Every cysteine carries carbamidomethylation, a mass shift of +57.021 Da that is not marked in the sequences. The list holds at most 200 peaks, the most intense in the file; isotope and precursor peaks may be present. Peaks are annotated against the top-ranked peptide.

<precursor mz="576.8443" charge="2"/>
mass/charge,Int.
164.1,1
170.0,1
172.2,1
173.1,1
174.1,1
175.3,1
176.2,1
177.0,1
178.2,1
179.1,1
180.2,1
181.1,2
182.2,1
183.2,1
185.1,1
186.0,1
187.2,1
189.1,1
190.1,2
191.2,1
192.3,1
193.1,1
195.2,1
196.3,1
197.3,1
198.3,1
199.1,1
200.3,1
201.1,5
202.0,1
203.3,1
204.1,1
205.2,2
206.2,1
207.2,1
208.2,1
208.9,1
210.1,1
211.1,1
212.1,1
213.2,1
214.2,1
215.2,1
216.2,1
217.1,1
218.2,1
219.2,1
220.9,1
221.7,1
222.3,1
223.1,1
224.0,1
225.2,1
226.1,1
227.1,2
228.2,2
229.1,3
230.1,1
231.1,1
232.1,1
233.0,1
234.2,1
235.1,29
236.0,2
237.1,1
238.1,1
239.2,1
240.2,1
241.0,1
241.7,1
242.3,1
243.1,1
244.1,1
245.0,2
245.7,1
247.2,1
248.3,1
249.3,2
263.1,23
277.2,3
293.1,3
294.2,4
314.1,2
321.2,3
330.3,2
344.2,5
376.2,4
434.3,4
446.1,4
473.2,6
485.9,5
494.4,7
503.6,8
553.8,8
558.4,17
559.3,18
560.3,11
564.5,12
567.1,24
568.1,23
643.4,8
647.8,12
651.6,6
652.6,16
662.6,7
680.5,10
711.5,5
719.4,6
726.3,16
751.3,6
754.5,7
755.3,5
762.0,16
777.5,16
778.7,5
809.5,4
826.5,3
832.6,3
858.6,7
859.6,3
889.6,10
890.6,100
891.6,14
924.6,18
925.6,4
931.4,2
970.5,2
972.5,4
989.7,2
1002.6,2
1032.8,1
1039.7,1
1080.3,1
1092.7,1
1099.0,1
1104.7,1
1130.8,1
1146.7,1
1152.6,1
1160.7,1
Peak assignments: a2+ = 235.1, b2+ = 263.1, y3+ = 321.2, b3+ = 376.2, y4+ = 434.3, b4-H2O+ = 473.2, y6+ = 662.6, b6+ = 719.4, y7+ = 777.5, y7+ 13C = 778.7, b7+ = 832.6, y8+ = 890.6, y8+ 13C = 891.6
Assignment: YVLDDLIVAK[+4.0251]
Confidence: 99%
Monoisotopic mass: 1151.6740 Da; Bonds covered: 5 of 9; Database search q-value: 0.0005; Protein: Exocyst complex component 3 (EXOC3, O60645)

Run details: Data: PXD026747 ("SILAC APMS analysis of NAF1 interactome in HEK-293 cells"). Biological source: Homo sapiens. The sample: strain: Flp-In T-REx 293; material: cells; time: 3 h induction. The digestion used trypsin. The measurements were made on LTQ Orbitrap Elite. Fragment tolerance: 0.5 m/z.